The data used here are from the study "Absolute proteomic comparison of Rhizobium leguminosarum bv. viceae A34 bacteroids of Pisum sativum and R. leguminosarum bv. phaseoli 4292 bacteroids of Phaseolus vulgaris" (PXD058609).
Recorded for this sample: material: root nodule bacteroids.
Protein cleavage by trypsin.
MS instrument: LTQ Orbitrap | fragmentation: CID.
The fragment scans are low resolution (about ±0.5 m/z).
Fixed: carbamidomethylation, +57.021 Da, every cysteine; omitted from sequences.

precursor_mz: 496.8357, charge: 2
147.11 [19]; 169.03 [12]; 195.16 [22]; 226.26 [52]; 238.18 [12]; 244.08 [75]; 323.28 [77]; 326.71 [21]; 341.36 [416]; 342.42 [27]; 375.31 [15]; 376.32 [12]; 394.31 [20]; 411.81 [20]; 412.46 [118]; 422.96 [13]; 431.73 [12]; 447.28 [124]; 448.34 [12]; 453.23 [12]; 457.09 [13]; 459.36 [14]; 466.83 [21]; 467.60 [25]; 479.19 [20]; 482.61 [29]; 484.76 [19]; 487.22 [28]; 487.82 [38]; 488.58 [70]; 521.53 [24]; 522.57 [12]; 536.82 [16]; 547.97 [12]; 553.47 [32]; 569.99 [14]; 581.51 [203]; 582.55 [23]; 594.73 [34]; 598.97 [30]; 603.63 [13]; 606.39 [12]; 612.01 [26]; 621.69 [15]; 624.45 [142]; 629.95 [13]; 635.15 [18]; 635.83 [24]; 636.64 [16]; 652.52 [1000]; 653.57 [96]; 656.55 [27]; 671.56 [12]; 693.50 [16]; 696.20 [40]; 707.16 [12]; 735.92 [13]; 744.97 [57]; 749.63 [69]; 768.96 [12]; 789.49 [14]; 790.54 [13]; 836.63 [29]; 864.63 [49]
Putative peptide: RIVLVAPPK
Match probability: 0.50
Other candidates: RIVIVAPPK (0.50)
Observed mass: 991.657 Da
Assigned peaks for the first candidate:
226.26	y2-H2O
323.28	y3-H2O
341.36	y3 or a3
412.46	y4
553.47	a5
581.51	b5
582.55	b5 M+1
624.45	y6
652.52	b6
653.57	b6 M+1
749.63	b7
836.63	y8